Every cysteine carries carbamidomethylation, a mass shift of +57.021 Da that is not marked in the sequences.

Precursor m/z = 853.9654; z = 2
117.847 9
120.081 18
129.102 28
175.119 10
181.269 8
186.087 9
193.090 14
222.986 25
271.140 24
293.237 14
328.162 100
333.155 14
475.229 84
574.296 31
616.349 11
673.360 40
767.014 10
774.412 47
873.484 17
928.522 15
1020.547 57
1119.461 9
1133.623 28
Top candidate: [Carbamyl]-VQGFVIFVTGGQVGQK (prob. 90%)
Calculated monoisotopic mass: 1705.9152 Da
Share of listed intensity explained: 82%
Protein match: Deoxyribonuclease/rho motif related TRAM protein (NVIE_026250, A0A060HK34)
Position in protein: 43-58
Precursor neutral mass: 1705.916 Da
Order not fixed by the main ion series: V1-Q2, G11-K16
Identified fragments:
120.081,immonium F
129.102,y1-18
186.087,internal QG
271.140,b2
328.162,b3
333.155,internal QGF
475.229,b4
574.296,b5
616.349,y6
673.360,y7
774.412,y8
873.484,y9
1020.547,y10
1133.623,y11

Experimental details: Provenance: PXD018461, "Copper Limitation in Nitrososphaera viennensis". organism=Nitrososphaera viennensis EN76. The sample: strain: EN76; material: cells; treatment: copper limitation (TETA chelator); time: 13 days; extract: TRIzol protein extract. Protein digestion was performed with trypsin. Which instrument? Q Exactive Plus. The software merged each recognised isotope cluster into one peak at charge 1.